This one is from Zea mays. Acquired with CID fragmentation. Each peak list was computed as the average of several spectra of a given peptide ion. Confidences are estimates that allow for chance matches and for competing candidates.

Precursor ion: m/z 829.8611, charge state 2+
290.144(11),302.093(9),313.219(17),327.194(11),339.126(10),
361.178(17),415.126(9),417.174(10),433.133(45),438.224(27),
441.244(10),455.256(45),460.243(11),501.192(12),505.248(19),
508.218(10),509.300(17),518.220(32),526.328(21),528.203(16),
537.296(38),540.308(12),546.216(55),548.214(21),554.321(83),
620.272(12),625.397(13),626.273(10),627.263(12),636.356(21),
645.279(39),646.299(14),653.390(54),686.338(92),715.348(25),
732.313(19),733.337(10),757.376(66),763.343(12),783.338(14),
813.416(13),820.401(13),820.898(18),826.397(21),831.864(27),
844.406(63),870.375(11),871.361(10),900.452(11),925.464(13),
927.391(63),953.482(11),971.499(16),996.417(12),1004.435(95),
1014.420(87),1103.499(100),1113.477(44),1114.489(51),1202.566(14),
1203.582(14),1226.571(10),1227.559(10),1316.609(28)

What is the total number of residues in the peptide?
A total of 15 residues.

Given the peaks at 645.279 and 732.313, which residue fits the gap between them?
Observed difference: 87.034. Matching residue: serine (S). Residue mass: 87.032.

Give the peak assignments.
302.09 → b3
415.13 → b4-H2O
417.17 → internal GDMI
433.13 → b4
505.25 → y4
518.22 → a5
528.20 → b5-H2O
546.22 → b5
620.27 → y5
627.26 → b6-H2O
645.28 → b6
732.31 → b7
783.34 → y6
870.38 → y7
927.39 → y8
996.42 → y9-H2O
1014.42 → y9
1113.48 → y10
1114.49 → y10 isotope
1226.57 → y11
1227.56 → y11 isotope

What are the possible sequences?
EGDMIVSGSYDGLC(+57.02)R
P(correct): 99%
Competing matches: none found

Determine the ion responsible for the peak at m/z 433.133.
Ion: b4. m/z: 433.133. Corresponds to the first 4 residues (EGDM), charge 1+.